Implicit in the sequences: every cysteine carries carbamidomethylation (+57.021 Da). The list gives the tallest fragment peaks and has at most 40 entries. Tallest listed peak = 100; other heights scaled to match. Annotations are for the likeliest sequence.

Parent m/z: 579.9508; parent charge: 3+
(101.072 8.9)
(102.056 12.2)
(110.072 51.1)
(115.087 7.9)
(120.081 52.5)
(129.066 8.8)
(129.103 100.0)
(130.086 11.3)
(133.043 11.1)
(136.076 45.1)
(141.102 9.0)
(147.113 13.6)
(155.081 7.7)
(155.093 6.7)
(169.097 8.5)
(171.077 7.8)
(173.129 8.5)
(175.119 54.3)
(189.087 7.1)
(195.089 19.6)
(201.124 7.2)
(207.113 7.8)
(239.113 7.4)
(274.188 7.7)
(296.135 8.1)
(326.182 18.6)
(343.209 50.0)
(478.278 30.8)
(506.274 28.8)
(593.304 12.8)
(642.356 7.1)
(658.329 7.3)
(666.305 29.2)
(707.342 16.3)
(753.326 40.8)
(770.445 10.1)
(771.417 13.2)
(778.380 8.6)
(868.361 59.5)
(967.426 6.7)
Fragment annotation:
- 110.072: immonium H
- 120.081: immonium F
- 133.043: immonium C(cam)
- 136.076: immonium Y
- 141.102: b(3)-H2O++
- 169.097: int(PA)
- 171.077: int(TS-H2O)
- 175.119: y(1)
- 189.087: int(TS)
- 195.089: int(GH)
- 239.113: int(HT)
- 296.135: int(GHT)
- 326.182: y(3)-NH3
- 343.209: y(3)
- 506.274: y(4)
- 666.305: y(5)
- 753.326: y(6)
- 771.417: b(7)
- 868.361: y(7)
- 967.426: y(8)
Call: LKGHTSFVN[+0.9840]SCYPAR, almost certain, 98%
Formula: C76H116N22O23S
Error: +0.1 ppm
Share of listed intensity explained: 64%
Backbone bonds with an ion: 7 of 14
Protein match: U5 small nuclear ribonucleoprotein 40 kDa protein (SNRNP40, Q96DI7)
Location: 147-161

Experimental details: Source organism: Homo sapiens. Sample conditions: strain: HUVEC (primary human umbilical vein endothelial cells); material: endothelial cells; treatment: interleukin 1-beta; extract: nuclear protein fraction; method: label-free DDA, Q Exactive. Proteins were proteolysed with trypsin. The technique used to fragment the peptides was HCD.